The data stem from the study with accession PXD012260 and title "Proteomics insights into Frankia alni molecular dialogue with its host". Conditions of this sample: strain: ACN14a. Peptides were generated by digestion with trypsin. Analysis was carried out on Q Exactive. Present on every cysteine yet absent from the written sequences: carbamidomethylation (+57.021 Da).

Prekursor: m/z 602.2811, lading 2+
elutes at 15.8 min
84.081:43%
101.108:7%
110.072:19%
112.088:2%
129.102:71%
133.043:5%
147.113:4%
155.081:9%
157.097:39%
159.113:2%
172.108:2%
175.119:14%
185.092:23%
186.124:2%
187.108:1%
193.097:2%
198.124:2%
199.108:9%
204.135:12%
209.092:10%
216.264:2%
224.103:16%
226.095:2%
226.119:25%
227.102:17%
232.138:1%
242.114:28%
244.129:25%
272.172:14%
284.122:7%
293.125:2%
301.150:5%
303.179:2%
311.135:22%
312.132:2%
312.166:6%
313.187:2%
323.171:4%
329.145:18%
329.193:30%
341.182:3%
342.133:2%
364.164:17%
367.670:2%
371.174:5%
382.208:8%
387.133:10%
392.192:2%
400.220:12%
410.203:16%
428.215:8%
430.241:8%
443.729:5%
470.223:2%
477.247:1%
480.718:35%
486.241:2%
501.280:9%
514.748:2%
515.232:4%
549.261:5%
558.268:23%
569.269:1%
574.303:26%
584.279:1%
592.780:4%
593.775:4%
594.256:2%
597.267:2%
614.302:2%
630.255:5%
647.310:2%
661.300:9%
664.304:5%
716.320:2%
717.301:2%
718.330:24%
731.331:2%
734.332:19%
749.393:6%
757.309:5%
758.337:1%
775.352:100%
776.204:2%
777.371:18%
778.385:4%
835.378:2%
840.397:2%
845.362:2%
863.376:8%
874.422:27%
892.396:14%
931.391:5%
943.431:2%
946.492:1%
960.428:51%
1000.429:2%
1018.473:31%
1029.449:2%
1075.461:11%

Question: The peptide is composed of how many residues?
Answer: Length: 10 residues.

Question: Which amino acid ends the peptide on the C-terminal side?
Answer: Lysine, symbol K.

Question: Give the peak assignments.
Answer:
| m/z | ion |
|---|---|
| 147.113 | y_1 +K |
| 204.135 | y_2 +G |
| 364.164 | y_3 +C |
| 477.247 | y_4 +L |
| 574.303 | y_5 +P |
| 734.332 | y_6 +C |
| 367.670 | y_6(2+) |
| 863.376 | y_7 +E |
| 960.428 | y_8 +P |
| 480.718 | y_8(2+) |
| 1075.461 | y_9 +D |
| 244.129 | b_2 +KD |
| 341.182 | b_3 +P |
| 470.223 | b_4 +E |
| 630.255 | b_5 +C |
| 840.397 | b_7 +PL |
| 1000.429 | b_8 +C |
| 129.102 | y_1-18 |
| 186.124 | y_2-18 |
| 187.108 | y_2-17 |
| 717.301 | y_6-17 |
| 845.362 | y_7-18 |
| 226.119 | b_2-18 |
| 227.102 | b_2-17 |
| 323.171 | b_3-18 |
| 101.108 | a_1 |
| 313.187 | a_3 |
| 342.133 | internal DPE |
| 371.174 | internal CPL |
| 387.133 | internal PEC |
| 597.267 | internal PECPL |
| 84.081 | K-17 immonium |
| 133.043 | C(cam) immonium |

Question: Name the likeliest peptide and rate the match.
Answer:
#1 KDPECPLCGK, probability 0.99
Likely co-fragmented peptide: SPGSVGGCATPGR (2+, m/z 601.78): y_1 175.119, b_2 185.092, y_2 232.138, b_3 242.114, b_4 329.145, y_3 329.193, b_5 428.215, y_4 430.241, y_5 501.280, y_7 718.330, y_8 775.352, y_9 874.422, y_11 1018.473